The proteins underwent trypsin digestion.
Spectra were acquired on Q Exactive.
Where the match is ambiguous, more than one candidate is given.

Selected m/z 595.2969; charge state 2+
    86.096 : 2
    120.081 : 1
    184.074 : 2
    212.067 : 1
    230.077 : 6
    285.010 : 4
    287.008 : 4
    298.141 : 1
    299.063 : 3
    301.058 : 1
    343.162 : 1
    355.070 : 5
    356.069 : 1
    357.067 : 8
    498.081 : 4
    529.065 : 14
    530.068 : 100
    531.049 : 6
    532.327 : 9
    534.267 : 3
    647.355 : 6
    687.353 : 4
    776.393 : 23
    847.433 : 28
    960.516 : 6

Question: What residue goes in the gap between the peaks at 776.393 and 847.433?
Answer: Gap 71.040: alanine (A), residue mass 71.037.

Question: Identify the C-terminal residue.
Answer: L/I, that is, leucine or isoleucine.

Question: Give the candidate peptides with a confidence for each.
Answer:
- DNLAEDIMRL | 99%

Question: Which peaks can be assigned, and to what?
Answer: 532.33 (y4), 647.36 (y5), 776.39 (y6), 847.43 (y7), 960.52 (y8), 230.08 (b2), 343.16 (b3), 212.07 (b2-H2O), 86.10 (imm(L/I))